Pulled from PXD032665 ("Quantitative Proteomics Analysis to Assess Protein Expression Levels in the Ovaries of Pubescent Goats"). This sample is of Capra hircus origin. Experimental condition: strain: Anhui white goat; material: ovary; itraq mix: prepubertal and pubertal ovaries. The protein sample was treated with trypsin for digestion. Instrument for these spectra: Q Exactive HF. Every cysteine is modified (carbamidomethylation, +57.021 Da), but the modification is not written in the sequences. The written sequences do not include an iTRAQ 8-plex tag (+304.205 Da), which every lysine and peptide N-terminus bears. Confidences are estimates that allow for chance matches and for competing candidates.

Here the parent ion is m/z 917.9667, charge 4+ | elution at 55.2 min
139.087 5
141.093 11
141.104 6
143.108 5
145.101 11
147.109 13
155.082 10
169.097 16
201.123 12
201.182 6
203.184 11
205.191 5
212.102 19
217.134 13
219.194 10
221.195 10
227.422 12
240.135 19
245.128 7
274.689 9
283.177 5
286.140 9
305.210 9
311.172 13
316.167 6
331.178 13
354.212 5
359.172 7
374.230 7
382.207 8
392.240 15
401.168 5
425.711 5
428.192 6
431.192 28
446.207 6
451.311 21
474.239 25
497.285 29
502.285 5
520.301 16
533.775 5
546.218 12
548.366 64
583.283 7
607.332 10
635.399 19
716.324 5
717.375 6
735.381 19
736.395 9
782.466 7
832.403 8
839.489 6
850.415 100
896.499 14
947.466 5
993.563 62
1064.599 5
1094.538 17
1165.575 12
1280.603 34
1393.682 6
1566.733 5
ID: SQSQDPFADIGDLSSGLQGSPAAAAPGGFSPK
Reliability: 99%
Modifications: only the fixed ones
Elemental formula: C146[13C]14H250N42[15N]2O54
Calculated mass: 3667.8579 Da
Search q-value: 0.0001
Observed mass: 3667.838 Da
Stretches of unproven order: Q4-D5, G11-A24, P26-G27
Annotation:
* 850.42 = b5
* 548.37 = y2
* 993.56 = y7
* 1280.60 = b9
* 497.29 = y7(2+)
* 431.19 = int(DPFA)
* 451.31 = y1
* 212.10 = int(PGG)
* 240.14 = int(PAA)
* 635.40 = y3
* 1094.54 = b7
* 169.10 = int(PA)
* 520.30 = b2
* 392.24 = b1
* 217.13 = int(PF-28)
* 311.17 = int(PAAA)
* 1165.58 = b8
* 201.12 = int(LS)
* 155.08 = int(PG)
* 607.33 = b3
* 305.21 = cleaved tag
* 286.14 = int(DIG)
* 274.69 = y2(2+)
* 382.21 = int(PAAAA)
* 832.40 = b5-18
* 782.47 = y4
* 245.13 = int(PF)
* 359.17 = int(PGGF)
* 717.38 = b4-18
* 1393.68 = b10
* 316.17 = int(PFA)
* 839.49 = y5
* 947.47 = b6
* 502.29 = b2-18
* 1064.60 = y8